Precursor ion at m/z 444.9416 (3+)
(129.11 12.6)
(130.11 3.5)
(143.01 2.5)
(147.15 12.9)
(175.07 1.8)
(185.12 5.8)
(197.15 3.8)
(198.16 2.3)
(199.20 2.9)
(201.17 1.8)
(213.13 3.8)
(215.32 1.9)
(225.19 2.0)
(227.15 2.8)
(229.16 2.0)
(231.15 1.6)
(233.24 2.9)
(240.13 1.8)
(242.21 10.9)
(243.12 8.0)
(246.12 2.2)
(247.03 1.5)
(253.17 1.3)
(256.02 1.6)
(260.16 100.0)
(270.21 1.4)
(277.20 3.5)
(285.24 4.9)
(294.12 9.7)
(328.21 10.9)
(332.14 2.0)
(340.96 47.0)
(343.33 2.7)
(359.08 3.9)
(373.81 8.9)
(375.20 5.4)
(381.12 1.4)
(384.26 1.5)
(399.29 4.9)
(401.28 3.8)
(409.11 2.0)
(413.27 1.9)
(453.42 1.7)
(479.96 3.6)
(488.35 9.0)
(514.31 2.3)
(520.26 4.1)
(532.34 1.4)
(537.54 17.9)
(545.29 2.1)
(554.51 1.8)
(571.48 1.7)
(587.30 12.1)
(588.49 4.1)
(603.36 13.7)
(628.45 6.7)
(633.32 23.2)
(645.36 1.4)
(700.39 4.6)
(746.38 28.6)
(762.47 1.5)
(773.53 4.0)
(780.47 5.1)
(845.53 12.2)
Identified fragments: {"y1": 147.15, "y2": 260.16, "y3": 375.20, "y4": 488.35, "y5": 587.30, "y6": 700.39, "b5": 633.32, "b6": 746.38, "b6++": 373.81, "b7": 845.53, "b8++": 479.96, "b9++": 537.54, "y1-H2O": 129.11, "y2-H2O": 242.21, "b2 or y5++": 294.12, "y5 isotope": 588.49}
Hits: {"HRPEIIVIDLK": "99%"}
Calculated monoisotopic mass: 1331.7925 Da
Precursor error: +7.8 ppm
Explained intensity: 58%
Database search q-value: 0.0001
Observed mass: 1331.803 Da
Order taken from the database: H1-I5

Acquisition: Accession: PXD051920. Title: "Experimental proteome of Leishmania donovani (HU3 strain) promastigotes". The specimen is from Leishmania donovani. Digest: trypsin. MS instrument: LTQ Orbitrap Velos. MS2 resolution: low (0.5 m/z tolerance).